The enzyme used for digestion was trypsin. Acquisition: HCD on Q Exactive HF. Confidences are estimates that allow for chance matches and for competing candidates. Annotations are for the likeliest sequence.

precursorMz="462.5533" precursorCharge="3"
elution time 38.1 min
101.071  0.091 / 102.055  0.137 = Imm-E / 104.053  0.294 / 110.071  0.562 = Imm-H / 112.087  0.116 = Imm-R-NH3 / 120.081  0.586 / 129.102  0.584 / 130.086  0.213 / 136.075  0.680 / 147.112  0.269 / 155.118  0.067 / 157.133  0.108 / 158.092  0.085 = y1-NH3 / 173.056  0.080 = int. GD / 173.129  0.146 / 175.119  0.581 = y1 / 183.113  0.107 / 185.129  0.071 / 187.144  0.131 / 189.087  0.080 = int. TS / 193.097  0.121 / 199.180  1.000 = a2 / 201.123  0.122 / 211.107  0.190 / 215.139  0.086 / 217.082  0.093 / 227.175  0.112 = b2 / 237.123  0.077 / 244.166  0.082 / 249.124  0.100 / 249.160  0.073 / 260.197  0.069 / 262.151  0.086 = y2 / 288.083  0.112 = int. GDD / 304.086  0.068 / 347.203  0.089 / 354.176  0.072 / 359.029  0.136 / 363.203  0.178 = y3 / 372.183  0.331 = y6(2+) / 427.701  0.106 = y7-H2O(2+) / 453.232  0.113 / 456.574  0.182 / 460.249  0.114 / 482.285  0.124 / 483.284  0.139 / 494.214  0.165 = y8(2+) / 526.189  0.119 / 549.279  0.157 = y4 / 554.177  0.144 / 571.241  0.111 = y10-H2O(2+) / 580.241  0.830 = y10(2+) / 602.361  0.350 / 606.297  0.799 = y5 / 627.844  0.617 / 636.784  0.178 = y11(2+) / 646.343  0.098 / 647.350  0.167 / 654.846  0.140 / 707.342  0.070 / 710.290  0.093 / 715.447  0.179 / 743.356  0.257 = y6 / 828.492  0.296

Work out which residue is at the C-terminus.
Arginine, R.

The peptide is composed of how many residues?
12 residues long.

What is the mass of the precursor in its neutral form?
1384.638 Da, the result of (m/z minus 1.00728) times 3.

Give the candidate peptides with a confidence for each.
LIGDDEHGWTSR
Conf.: 99%

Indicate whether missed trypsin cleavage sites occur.
None were missed.

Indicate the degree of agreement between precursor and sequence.
Calculated m/z: 462.5530; error: +0.7 ppm.

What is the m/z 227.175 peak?
The peak at m/z 227.175 comes from b2, that is, the first 2 residues (LI), charge 1+.

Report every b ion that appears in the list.
b2.